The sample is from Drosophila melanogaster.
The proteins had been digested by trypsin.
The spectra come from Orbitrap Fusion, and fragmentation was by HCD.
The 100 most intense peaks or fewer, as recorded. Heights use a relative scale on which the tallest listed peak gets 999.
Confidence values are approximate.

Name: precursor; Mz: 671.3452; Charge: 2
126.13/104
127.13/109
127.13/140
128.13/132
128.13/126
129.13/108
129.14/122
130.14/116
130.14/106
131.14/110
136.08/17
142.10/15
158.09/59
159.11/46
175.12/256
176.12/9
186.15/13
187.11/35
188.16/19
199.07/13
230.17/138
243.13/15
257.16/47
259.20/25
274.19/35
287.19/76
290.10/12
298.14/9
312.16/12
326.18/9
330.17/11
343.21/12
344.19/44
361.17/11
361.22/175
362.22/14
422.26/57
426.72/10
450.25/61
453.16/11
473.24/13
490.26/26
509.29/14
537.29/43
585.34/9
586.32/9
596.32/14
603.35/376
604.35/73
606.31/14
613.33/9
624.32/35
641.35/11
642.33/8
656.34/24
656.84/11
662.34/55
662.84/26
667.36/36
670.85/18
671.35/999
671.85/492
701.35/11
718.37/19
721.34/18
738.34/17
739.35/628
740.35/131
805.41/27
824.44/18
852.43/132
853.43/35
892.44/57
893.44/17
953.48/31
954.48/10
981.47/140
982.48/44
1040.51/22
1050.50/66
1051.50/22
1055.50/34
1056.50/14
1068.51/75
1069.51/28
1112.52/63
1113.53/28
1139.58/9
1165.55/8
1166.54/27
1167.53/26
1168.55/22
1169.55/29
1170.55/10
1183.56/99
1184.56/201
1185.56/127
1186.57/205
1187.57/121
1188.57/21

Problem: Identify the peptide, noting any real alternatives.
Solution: (tmt)-GYSSDIESVR (0.99)

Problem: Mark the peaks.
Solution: 126.13 [reporter]; 127.13 [reporter]; 127.13 [reporter]; 128.13 [reporter]; 128.13 [reporter]; 129.13 [reporter]; 129.14 [reporter]; 130.14 [reporter]; 130.14 [reporter]; 131.14 [reporter]; 136.08 [Y immonium]; 158.09 [y1-NH3]; 159.11 [int SV-CO]; 175.12 [y1]; 176.12 [y1 iso1]; 187.11 [int SV]; 230.17 [whole tag]; 243.13 [int IE]; 257.16 [y2-NH3]; 259.20 [a1]; 274.19 [y2]; 287.19 [b1]; 290.10 [int SSD]; 312.16 [int IES-H2O]; 330.17 [int IES]; 343.21 [y3-H2O]; 344.19 [y3-NH3]; 361.22 [y3]; 362.22 [y3 iso1]; 422.26 [a2]; 450.25 [b2]; 453.16 [int YSSD]; 473.24 [y4-NH3]; 490.26 [y4]; 509.29 [a3]; 537.29 [b3]; 585.34 [y5-H2O]; 586.32 [y5-NH3]; 596.32 [a4]; 603.35 [y5]; 604.35 [y5 iso1]; 606.31 [b4-H2O]; 624.32 [b4]; 662.34 [parent-H2O++]; 662.84 [parent-H2O++ iso1]; 671.35 [parent++]; 671.85 [parent++ iso1]; 701.35 [y6-NH3]; 718.37 [y6]; 721.34 [b5-H2O]; 739.35 [b5]; 740.35 [b5 iso1]; 805.41 [y7]; 824.44 [a6]; 852.43 [b6]; 853.43 [b6 iso1]; 892.44 [y8]; 893.44 [y8 iso1]; 953.48 [a7]; 954.48 [a7 iso1]; 981.47 [b7]; 982.48 [b7 iso1]; 1040.51 [a8]; 1050.50 [b8-H2O]; 1051.50 [b8-H2O iso1]; 1055.50 [y9]; 1056.50 [y9 iso1]; 1068.51 [b8]; 1069.51 [b8 iso1]

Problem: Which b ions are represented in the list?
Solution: b1, b2, b3, b4, b5, b6, b7 and b8.

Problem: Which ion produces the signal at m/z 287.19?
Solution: m/z 287.19: b1, the first residue (G), charge 1+.